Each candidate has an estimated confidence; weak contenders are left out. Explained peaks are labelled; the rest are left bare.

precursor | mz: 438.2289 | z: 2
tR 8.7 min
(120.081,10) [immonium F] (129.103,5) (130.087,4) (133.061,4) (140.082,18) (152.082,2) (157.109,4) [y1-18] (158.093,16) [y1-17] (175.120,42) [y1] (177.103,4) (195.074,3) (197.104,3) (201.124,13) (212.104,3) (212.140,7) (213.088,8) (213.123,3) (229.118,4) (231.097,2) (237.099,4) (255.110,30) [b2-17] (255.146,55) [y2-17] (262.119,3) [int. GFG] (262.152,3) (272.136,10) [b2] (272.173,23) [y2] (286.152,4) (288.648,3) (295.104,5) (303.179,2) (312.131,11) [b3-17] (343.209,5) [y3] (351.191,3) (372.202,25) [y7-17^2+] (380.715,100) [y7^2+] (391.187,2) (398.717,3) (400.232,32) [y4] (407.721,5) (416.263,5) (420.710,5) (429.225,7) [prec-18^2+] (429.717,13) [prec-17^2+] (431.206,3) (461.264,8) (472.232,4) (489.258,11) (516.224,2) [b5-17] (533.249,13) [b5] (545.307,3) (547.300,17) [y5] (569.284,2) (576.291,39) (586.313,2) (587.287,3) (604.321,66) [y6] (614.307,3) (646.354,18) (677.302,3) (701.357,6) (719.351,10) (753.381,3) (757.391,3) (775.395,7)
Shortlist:
  DRGFGAPR (99%)
Elemental formula: C37H58N14O11
Theoretical neutral mass: 874.4409 Da
Error: +2.6 ppm
Bond coverage: 7 of 7
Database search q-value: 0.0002
Protein match: Probable ATP-dependent RNA helicase DDX5 (DDX5, P17844)
Organism: Homo sapiens
Measured neutral mass: 874.443 Da
Order not fixed by the main ion series: none

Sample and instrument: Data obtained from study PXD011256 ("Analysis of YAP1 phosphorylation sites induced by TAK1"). The sample material stems from Homo sapiens. Conditions of this sample: strain: HEK293T; material: cells; genotype: Flag-YAP with HA-TAK1 kinase-dead overexpression; extract: anti-Flag immunoprecipitate (YAP). Protein cleavage by trypsin. Fragmentation by HCD; spectra measured on LTQ Orbitrap Elite.